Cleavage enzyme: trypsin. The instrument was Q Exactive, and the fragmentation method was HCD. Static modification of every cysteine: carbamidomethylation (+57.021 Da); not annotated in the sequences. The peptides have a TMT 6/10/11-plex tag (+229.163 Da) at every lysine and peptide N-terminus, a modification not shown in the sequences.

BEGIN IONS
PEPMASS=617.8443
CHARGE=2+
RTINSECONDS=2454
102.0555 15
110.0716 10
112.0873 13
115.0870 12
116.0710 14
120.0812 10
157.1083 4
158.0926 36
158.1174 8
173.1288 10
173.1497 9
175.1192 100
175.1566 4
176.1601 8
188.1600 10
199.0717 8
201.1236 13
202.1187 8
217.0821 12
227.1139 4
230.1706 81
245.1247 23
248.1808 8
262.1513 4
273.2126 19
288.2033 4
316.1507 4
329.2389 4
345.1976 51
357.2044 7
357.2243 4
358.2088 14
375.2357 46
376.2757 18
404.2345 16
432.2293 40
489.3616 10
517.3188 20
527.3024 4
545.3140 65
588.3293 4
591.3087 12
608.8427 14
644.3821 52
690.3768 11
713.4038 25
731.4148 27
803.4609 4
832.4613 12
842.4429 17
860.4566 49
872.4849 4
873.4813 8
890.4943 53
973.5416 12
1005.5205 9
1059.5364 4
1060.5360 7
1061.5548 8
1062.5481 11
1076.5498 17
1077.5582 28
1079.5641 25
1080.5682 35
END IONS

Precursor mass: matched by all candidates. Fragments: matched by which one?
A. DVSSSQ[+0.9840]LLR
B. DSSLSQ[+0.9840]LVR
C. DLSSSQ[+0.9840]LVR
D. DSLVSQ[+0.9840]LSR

D - DSLVSQ[+0.9840]LSR. b and y ions matched to peaks: 4 for A, 5 for B, 5 for C and 14 for D.

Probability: 0.99
Peak annotations: 112.0873: immonium R-NH3, 157.1083: y1-H2O, 158.0926: y1-NH3, 173.1288: internal SL-CO, 175.1192: y1, 199.0717: internal SQ[+0.9840]-H2O, 201.1236: internal SL, 217.0821: internal SQ[+0.9840], 230.1706: cleaved tag, 245.1247: y2-NH3, 262.1513: y2, 316.1507: internal VSQ[+0.9840], 345.1976: b1, 357.2243: y3-H2O, 358.2088: y3-NH3, 375.2357: y3, 404.2345: a2, 432.2293: b2, 517.3188: a3, 527.3024: b3-H2O, 545.3140: b3, 591.3087: y5, 608.8427: p-H2O²⁺, 644.3821: b4, 690.3768: y6, 713.4038: b5-H2O, 731.4148: b5, 803.4609: y7, 832.4613: a6, 842.4429: b6-H2O, 860.4566: b6, 872.4849: y8-H2O, 890.4943: y8, 973.5416: b7